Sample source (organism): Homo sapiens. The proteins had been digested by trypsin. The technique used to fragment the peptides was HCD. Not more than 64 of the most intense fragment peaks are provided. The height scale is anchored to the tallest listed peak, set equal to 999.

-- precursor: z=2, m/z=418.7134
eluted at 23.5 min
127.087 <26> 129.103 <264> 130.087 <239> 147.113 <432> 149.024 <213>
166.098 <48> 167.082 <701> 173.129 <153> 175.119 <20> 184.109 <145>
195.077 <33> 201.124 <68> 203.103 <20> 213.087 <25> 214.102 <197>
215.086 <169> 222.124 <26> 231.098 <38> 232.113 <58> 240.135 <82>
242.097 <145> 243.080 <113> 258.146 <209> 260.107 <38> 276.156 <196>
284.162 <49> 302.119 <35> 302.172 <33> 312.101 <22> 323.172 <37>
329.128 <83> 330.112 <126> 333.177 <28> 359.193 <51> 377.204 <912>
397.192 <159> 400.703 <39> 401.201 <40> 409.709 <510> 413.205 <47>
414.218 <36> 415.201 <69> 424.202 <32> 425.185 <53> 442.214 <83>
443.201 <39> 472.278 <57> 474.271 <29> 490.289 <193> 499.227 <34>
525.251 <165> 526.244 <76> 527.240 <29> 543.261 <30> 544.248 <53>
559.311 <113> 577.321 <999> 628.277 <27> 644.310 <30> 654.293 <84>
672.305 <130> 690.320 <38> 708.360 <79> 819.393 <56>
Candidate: QMSLTEK
Reliability: 0.99
Mods: none; Theoretical neutral mass: 835.4110 Da; Mass error: +1.5 ppm; Matched intensity: 67%; Backbone bonds with an ion: 6 of 6; Protein match: Disabled homolog 2-interacting protein (DAB2IP, Q5VWQ8); Protein positions: 893-899; Neutral mass: 835.412 Da
Peaks accounted for:
127.087 <26>[none] 129.103 <264>[y1-H2O] 130.087 <239>[y1-NH3] 147.113 <432>[y1] 149.024 <213>[none]
166.098 <48>[none] 167.082 <701>[none] 173.129 <153>[internal SL-CO] 175.119 <20>[none] 184.109 <145>[none]
195.077 <33>[none] 201.124 <68>[internal SL] 203.103 <20>[internal TE-CO] 213.087 <25>[internal TE-H2O] 214.102 <197>[none]
215.086 <169>[none] 222.124 <26>[none] 231.098 <38>[internal TE] 232.113 <58>[a2] 240.135 <82>[none]
242.097 <145>[b2-H2O] 243.080 <113>[b2-NH3] 258.146 <209>[y2-H2O] 260.107 <38>[b2] 276.156 <196>[y2]
284.162 <49>[internal SLT-H2O] 302.119 <35>[none] 302.172 <33>[internal SLT] 312.101 <22>[none] 323.172 <37>[none]
329.128 <83>[b3-H2O] 330.112 <126>[b3-NH3] 333.177 <28>[none] 359.193 <51>[y3-H2O] 377.204 <912>[y3]
397.192 <159>[none] 400.703 <39>[none] 401.201 <40>[none] 409.709 <510>[prec-H2O++] 413.205 <47>[none]
414.218 <36>[none] 415.201 <69>[none] 424.202 <32>[none] 425.185 <53>[none] 442.214 <83>[b4-H2O]
443.201 <39>[b4-NH3] 472.278 <57>[y4-H2O] 474.271 <29>[none] 490.289 <193>[y4] 499.227 <34>[none]
525.251 <165>[none] 526.244 <76>[none] 527.240 <29>[none] 543.261 <30>[b5-H2O] 544.248 <53>[b5-NH3]
559.311 <113>[y5-H2O] 577.321 <999>[y5] 628.277 <27>[none] 644.310 <30>[none] 654.293 <84>[none]
672.305 <130>[b6-H2O] 690.320 <38>[b6] 708.360 <79>[y6] 819.393 <56>[none]